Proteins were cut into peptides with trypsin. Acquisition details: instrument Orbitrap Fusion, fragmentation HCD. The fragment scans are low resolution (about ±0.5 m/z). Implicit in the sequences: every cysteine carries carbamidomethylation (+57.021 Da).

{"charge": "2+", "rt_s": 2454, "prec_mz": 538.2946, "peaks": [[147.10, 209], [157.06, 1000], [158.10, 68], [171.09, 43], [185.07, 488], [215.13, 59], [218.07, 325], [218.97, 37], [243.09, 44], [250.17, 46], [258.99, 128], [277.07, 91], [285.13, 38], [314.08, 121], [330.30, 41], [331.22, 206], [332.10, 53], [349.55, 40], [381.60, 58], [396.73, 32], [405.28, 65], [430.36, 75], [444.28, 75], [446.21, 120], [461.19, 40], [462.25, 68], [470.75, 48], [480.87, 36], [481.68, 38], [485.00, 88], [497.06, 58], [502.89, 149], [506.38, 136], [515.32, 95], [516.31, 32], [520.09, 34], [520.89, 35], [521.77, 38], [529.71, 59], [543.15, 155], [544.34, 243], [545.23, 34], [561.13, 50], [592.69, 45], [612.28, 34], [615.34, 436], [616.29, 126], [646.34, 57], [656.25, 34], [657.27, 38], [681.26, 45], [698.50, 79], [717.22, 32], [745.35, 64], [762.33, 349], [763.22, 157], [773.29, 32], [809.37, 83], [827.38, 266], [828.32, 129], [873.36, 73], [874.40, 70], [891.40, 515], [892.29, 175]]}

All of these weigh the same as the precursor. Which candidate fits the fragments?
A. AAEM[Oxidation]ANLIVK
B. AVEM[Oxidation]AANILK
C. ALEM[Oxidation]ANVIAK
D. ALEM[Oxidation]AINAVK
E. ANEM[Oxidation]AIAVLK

It's C: ALEM[Oxidation]ANVIAK.

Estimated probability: 99%
Ions assigned: [(147.10, "y1"), (157.06, "a2"), (185.07, "b2"), (218.07, "y2"), (314.08, "b3"), (331.22, "y3"), (430.36, "y4"), (446.21, "y8^2+"), (461.19, "b4"), (502.89, "y9^2+"), (544.34, "y5"), (545.23, "y5 iso1"), (615.34, "y6"), (616.29, "y6 iso1"), (646.34, "b6"), (762.33, "y7"), (763.22, "y7 iso1"), (873.36, "y8-H2O"), (891.40, "y8"), (892.29, "y8 iso1")]